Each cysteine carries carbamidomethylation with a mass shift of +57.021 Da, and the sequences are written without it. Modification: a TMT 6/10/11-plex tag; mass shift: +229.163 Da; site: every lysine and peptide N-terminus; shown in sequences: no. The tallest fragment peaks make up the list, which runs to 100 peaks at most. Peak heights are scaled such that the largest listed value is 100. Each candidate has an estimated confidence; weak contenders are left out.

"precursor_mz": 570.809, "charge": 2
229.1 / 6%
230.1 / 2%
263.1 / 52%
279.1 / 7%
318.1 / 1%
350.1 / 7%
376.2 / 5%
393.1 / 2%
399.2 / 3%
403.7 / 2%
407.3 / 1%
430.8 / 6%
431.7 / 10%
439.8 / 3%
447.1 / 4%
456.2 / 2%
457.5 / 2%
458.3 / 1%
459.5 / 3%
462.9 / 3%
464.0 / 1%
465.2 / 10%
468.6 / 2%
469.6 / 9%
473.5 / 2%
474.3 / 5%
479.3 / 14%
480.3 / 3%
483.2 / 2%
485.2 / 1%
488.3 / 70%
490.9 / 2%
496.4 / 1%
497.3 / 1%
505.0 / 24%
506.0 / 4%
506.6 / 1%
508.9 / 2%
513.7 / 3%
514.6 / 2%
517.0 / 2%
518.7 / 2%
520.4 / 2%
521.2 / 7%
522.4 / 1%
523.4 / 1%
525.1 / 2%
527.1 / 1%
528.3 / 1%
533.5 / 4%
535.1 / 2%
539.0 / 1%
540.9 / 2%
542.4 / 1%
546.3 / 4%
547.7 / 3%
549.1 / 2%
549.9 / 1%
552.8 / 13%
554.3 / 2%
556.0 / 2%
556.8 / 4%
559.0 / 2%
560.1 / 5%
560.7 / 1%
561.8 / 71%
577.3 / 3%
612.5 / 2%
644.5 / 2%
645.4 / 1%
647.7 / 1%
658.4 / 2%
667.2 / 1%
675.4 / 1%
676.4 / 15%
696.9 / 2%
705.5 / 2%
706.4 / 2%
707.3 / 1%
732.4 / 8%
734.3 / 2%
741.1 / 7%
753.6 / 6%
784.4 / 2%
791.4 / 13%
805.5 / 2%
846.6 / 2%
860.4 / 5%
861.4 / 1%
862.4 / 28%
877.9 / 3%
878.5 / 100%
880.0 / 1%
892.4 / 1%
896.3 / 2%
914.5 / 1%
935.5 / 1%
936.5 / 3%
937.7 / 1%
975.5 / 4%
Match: YLAVDSPF, probability 99%
Matched intensity: 55%; Protein match: Carnitine O-palmitoyltransferase 1, liver isoform (Cpt1a, P32198); Observed mass: 1139.603 Da; Termini: one end was not made by the enzyme; Order not fixed by the main ion series: Y1-A3
Interpreted peaks: 263.1 y2, 350.1 y3, 447.1 y4-18, 465.2 y4, 488.3 b2-18, 546.3 y5-18, 561.8 precursor-18^2+, 577.3 b3, 676.4 b4, 791.4 b5, 860.4 b6-18, 861.4 b6-18 13C, 878.5 b6, 975.5 b7

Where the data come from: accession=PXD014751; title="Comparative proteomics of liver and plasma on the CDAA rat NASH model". The analysed material came from Rattus norvegicus. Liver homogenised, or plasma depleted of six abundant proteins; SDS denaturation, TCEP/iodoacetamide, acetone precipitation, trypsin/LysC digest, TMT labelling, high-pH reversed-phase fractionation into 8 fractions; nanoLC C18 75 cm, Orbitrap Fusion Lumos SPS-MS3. Sample details: strain: Han Wistar (RjHan:WI); time: 12 weeks on diet; diet: CDAA and CSAA animals mixed in one TMT plex. Digest: trypsin. How were the spectra acquired? On Orbitrap Fusion Lumos, using CID. Fragment masses are of low resolution, good to about 0.5 m/z.